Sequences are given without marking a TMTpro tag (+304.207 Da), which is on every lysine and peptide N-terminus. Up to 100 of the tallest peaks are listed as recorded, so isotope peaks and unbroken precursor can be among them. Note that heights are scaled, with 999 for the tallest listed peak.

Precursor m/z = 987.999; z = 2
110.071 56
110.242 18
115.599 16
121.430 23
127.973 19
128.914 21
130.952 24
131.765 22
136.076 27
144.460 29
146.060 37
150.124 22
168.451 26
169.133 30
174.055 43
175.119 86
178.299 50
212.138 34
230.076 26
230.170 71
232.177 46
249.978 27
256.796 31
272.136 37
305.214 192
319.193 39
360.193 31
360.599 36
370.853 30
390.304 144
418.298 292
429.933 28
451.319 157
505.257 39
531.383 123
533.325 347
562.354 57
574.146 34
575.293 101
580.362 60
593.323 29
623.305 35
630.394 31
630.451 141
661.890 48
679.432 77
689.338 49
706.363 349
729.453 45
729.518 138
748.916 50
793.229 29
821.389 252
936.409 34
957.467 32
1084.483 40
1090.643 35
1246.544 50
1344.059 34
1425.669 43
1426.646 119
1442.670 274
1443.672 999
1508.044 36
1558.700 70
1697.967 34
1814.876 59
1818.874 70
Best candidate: IDPVYFDDNW[Trp->Kynurenin]LNR [fairly confident, 85%]
Monoisotopic mass: 1973.9808 Da
Explained intensity: 40%
Bonds covered: 7 of 12
Source protein: Protein Hook homolog 3 (Hook3, Q8BUK6)
Position in protein: 48-60
Taxon: Mus musculus
Neutral mass: 1973.983 Da
Order taken from the database: P3-V4, Y5-F6, N9-N12
Peak identities:
y1+	175.119
y5+	706.363
y6+	821.389
y7+	936.409
y9+	1246.544
y11+	1442.670
b1+	418.298
b2+	533.325
b4+	729.453
y2-NH3+	272.136
y4-NH3+	575.293
y5-NH3+	689.338
a1+	390.304
internal PVY	360.193
imm. Y	136.076
cleaved tag	305.214

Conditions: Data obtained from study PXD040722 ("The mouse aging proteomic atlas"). The sample originates from Mus musculus. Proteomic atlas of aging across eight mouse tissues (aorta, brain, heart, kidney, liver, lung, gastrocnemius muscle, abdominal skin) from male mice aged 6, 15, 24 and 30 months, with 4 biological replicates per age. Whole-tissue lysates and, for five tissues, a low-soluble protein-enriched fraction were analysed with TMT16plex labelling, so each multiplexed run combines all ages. Sample details: strain: C57BL/6J; genotype: wild type; mixed in run: ages 6, 15, 24 and 30 months. Digest: trypsin. Instrument = Orbitrap Fusion Lumos.